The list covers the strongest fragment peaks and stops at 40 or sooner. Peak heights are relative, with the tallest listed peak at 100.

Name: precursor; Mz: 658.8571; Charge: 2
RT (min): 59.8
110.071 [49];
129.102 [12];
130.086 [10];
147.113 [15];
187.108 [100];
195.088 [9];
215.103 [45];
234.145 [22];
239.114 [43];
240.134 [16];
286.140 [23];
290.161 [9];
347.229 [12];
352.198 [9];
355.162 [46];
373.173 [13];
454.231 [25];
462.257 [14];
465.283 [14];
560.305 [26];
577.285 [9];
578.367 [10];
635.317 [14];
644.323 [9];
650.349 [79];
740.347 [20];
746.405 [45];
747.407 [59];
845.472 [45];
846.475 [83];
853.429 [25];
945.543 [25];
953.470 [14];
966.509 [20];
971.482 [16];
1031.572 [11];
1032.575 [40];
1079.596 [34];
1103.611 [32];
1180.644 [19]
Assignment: DVASVVSVGQEVK (99%)
Mods: none
Precursor error: +1.0 ppm
Bond coverage: 7 of 12
Source protein: Elongation factor Ts, mitochondrial (EFTS, A0A9D4YQ80)
Position in protein: 184-196
Neutral mass: 1315.700 Da
Peak annotations:
147.113 y(1)
560.305 y(5)
746.405 y(7)
845.472 y(8)
1031.572 y(10)
215.103 b(2)
286.140 b(3)
373.173 b(4)
129.102 y(1)-H2O
130.086 y(1)-NH3
355.162 b(4)-H2O
454.231 b(5)-H2O
187.108 a(2)
650.349 precursor-NH3 2+

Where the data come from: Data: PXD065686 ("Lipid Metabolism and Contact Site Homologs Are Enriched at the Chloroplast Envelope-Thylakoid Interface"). The sample material stems from Lathyrus oleraceus. Enzyme used for proteolysis: trypsin. Spectra from Orbitrap Eclipse.